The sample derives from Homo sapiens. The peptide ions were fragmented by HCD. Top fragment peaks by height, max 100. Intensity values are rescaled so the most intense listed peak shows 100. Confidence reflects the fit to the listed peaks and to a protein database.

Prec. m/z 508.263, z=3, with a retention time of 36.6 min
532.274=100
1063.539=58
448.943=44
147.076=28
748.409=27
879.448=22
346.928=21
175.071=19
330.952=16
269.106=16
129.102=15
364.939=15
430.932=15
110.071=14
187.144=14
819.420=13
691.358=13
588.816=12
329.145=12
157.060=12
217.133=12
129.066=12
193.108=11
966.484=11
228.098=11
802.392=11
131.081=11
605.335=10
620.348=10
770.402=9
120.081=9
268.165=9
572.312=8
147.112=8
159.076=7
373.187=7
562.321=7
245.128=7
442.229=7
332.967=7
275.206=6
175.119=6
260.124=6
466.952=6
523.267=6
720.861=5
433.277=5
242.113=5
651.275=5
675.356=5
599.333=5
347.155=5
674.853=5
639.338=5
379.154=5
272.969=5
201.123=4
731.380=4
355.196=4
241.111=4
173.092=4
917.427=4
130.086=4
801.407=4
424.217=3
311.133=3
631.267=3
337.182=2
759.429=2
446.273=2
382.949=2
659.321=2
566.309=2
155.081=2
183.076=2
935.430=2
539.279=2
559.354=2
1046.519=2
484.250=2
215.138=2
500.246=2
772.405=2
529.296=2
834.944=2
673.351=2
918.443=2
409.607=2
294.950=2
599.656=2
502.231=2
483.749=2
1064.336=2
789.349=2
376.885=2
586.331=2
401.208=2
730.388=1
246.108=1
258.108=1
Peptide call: SSATIPFQEEGTKK
Confidence: 99%
Mods: none
Calculated mass: 1521.7675 Da
Backbone bonds with an ion: 11 of 13
Measured neutral mass: 1521.767 Da
Order taken from the database: G11-T12
Peaks accounted for:
mz,ion
147.11,y1
275.21,y2
433.28,y4
562.32,y5
691.36,y6
819.42,y7
966.48,y8
483.75,y8++
1063.54,y9
532.27,y9++
588.82,y10++
639.34,y11++
674.85,y12++
175.07,b2
246.11,b3
347.16,b4
129.10,y1-H2O
130.09,y1-NH3
673.35,y6-H2O
337.18,y6-H2O++
801.41,y7-H2O
802.39,y7-NH3
401.21,y7-H2O++
1046.52,y9-NH3
523.27,y9-H2O++
157.06,b2-H2O
228.10,b3-H2O
329.15,b4-H2O
442.23,b5-H2O
539.28,b6-H2O
147.08,a2
131.08,internal SA-CO
155.08,internal AT-H2O
159.08,internal SA
173.09,internal AT
187.14,internal TI-CO
215.14,internal TI
217.13,internal PF-CO
242.11,internal SAT-H2O
245.13,internal PF
258.11,internal QE
260.12,internal SAT
373.19,internal PFQ
502.23,internal PFQE
631.27,internal PFQEE
120.08,immonium F
484.25,y8++ isotope
675.36,y12++ isotope